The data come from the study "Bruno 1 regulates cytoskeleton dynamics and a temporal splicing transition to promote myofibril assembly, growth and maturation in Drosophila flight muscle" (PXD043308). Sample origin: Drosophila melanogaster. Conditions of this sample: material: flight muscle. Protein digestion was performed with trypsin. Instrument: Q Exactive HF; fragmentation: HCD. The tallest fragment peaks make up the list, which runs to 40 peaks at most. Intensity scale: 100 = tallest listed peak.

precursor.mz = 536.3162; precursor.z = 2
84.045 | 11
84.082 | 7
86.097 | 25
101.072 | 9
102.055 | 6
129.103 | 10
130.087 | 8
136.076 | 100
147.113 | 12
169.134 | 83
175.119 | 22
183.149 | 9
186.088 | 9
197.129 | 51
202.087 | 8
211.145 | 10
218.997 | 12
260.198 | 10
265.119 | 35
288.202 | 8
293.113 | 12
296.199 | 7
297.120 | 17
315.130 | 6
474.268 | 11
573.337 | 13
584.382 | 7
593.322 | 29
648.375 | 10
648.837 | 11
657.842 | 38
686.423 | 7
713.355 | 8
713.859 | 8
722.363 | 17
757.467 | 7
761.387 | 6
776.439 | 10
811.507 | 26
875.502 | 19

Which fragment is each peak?
147.113 y1 +K | 260.198 y2 +L | 648.375 y6 | 776.439 y7 +Q | 875.502 y8 +V | 197.129 b2 +PV | 296.199 b3 +V | 129.103 y1-H2O | 130.087 y1-NH3 | 584.382 y6-CH4SO | 811.507 y8-CH4SO | 169.134 a2 | 84.045 imm(Q-NH3) | 84.082 imm(K-NH3) | 86.097 imm(L/I) | 101.072 imm(Q)

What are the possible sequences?
PVVQAM[Oxidation]GILK (very strong, 99%)

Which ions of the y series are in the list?
y1, y2, y6, y7 and y8.

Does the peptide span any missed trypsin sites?
Zero.

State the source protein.
fumarate hydratase (Fum1, Q8SXM1), residues 75 to 84.

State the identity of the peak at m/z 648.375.
The peak at m/z 648.375 is the ion y6, which here means the last 6 residues (AMGILK), charge 1+.